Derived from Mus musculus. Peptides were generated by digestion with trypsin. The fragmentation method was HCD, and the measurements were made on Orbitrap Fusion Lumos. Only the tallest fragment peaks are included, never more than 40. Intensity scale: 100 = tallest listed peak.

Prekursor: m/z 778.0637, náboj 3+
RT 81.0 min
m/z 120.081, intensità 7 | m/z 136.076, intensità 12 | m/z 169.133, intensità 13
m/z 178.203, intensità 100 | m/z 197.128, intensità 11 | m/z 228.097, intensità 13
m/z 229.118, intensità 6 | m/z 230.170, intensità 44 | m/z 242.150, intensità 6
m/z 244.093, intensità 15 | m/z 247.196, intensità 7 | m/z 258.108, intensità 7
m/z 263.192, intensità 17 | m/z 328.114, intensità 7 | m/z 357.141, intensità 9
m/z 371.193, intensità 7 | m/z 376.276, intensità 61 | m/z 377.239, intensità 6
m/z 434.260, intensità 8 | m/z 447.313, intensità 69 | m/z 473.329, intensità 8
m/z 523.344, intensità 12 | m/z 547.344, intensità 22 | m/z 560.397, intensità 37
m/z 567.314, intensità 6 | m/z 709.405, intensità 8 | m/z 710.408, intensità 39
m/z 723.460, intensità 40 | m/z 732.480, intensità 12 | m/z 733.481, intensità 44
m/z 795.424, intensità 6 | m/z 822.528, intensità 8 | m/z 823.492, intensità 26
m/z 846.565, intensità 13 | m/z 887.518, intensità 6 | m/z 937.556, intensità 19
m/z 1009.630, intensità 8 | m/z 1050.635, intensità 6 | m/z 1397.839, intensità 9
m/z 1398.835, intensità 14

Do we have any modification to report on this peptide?
Yes; acetylation on the N-terminus and a TMT 6/10/11-plex tag on K18.

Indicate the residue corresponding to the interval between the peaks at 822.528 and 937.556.
Taking the difference yields 115.028, in agreement with aspartate (D), residue mass 115.027.

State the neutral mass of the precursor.
From (m/z − 1.00728) × 3 we get 2331.169 Da.

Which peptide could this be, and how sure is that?
[Acetyl]-ANEEDDPVIQEIDVYLAK[TMT6plex], 99%

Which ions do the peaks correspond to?
y1 376.28, y2 447.31, y3 560.40, y4 723.46, y5 822.53, y6 937.56, y7 1050.64, b2 228.10, b3 357.14, internal DDP 328.11, internal IQE 371.19, internal PVIQE 567.31, imm Y 136.08, cleaved tag 230.17

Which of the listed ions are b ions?
b2 and b3.

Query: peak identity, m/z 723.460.
m/z 723.460: y4, the last 4 residues (YLAK), charge 1+.

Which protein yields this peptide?
DNA-directed RNA polymerase III subunit RPC5 (Polr3e, Q9CZT4), residues 2 to 19.